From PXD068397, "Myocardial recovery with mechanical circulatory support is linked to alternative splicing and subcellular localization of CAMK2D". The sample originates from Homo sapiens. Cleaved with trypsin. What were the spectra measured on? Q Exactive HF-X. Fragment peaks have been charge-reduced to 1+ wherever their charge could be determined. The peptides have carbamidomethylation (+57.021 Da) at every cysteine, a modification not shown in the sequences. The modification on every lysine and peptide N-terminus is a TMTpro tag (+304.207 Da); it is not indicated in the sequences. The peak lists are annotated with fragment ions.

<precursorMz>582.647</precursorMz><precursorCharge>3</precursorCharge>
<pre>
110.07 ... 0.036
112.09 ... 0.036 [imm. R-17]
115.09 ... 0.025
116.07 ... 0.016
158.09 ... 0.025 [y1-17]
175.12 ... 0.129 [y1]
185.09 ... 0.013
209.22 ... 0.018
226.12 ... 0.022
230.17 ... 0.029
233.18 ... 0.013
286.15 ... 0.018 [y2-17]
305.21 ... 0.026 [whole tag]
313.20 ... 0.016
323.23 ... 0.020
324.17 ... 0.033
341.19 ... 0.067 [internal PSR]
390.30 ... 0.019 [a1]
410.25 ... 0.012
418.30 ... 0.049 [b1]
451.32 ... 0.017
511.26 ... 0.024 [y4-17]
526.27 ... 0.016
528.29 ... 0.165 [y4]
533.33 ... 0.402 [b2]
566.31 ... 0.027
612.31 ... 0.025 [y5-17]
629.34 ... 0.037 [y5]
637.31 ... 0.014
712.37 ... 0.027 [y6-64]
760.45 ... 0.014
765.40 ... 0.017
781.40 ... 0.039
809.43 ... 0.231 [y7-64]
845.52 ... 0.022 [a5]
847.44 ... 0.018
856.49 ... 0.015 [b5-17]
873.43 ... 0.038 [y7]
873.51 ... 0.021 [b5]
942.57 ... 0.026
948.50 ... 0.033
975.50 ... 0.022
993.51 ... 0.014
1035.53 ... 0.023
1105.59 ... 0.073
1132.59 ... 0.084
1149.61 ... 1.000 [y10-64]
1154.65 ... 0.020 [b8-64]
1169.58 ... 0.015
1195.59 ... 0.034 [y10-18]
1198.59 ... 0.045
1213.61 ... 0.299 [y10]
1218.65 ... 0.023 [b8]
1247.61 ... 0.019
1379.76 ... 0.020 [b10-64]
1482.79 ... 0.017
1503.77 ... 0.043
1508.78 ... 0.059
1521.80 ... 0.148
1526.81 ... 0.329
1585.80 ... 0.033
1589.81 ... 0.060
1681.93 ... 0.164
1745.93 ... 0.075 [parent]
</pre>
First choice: IDPSRPM[Oxidation]TPQQR
Confidence in the match: probable, 85%
Competing matches: IDPSRP[Oxidation]MTPQQR [outside chance, 15%]
Positional isomers that this scan does not fully resolve.
Elemental formula: C67[13C]7H125N21[15N]2O23S | Theoretical neutral mass: 1744.9215 Da | Bonds covered: 6 of 11 | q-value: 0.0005 | From protein: Adipocyte enhancer-binding protein 1 (AEBP1, Q8IUX7) | Residues: 1005-1016 | Observed mass: 1744.919 Da | Termini: one end was not made by the enzyme